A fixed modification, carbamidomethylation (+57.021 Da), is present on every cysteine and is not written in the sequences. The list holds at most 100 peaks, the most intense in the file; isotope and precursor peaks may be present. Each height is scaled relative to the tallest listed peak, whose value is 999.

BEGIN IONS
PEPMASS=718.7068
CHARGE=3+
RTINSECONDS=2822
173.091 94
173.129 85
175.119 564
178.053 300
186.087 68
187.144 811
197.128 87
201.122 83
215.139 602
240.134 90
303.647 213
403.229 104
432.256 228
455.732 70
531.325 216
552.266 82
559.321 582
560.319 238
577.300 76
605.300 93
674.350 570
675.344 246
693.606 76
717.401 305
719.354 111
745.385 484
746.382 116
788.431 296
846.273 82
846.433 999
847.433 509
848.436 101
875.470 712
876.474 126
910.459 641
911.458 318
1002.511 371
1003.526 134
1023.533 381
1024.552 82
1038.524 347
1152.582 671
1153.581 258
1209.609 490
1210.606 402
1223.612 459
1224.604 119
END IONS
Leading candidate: LDVRPEAELEGVTADGVLDR (prob. 99%)
Molecular formula: C91H152N26O34; Monoisotopic mass: 2153.0964 Da; Precursor error: +1.0 ppm; Bonds covered: 10 of 19; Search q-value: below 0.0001; Taxon: Amycolatopsis mediterranei; Observed mass: 2153.099 Da; Order not shown by the fragments: L1-E8, G16-V17, L18-D19
Identified fragments: 173.09 (internal TA) | 175.12 (y(1)) | 201.12 (a(2)) | 403.23 (y(3)) | 455.73 (b(8) 2+) | 559.32 (y(5)) | 560.32 (y(5) isotope) | 605.30 (b(11) 2+) | 674.35 (y(6)) | 745.39 (y(7)) | 746.38 (y(7) isotope) | 846.43 (y(8)) | 847.43 (y(8) isotope) | 848.44 (y(8) 2nd isotope) | 910.46 (b(8)) | 911.46 (b(8) isotope) | 1002.51 (y(10)) | 1023.53 (b(9)) | 1152.58 (b(10)) | 1153.58 (b(10) isotope) | 1209.61 (b(11)) | 1210.61 (b(11) isotope)

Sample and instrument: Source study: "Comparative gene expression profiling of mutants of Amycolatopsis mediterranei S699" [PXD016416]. Organism: Amycolatopsis mediterranei S699. Sample conditions: material: cells. Proteolysis was carried out with trypsin. Analysis was carried out on Q Exactive.